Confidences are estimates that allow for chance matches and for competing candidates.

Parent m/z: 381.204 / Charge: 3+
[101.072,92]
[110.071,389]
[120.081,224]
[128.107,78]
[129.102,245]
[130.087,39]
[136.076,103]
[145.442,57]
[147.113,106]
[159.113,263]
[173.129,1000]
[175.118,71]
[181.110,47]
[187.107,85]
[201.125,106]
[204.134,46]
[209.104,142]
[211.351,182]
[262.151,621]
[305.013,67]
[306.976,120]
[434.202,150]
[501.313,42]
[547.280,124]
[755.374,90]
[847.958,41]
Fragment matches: 175.118 [y1 +R], 262.151 [y2 +S], 434.202 [y4 +GD], 547.280 [y5 +I], 755.374 [y7 +AH], 201.125 [b2 +TV], 173.129 [a2], 159.113 [int VS-CO], 181.110 [int AH-CO], 187.107 [int VS], 209.104 [int AH], 110.071 [imm H]
Sequence: TVSVAHIGDSR
Posterior probability: 0.99
Monoisotopic mass: 1140.5887 Da
Measured neutral mass: 1140.590 Da

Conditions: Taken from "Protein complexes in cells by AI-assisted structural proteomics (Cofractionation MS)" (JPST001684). Taxonomy: Bacillus subtilis subsp. subtilis str. 168. Conditions of this sample: strain: 168. Protease: trypsin. MS/MS acquired on Q Exactive.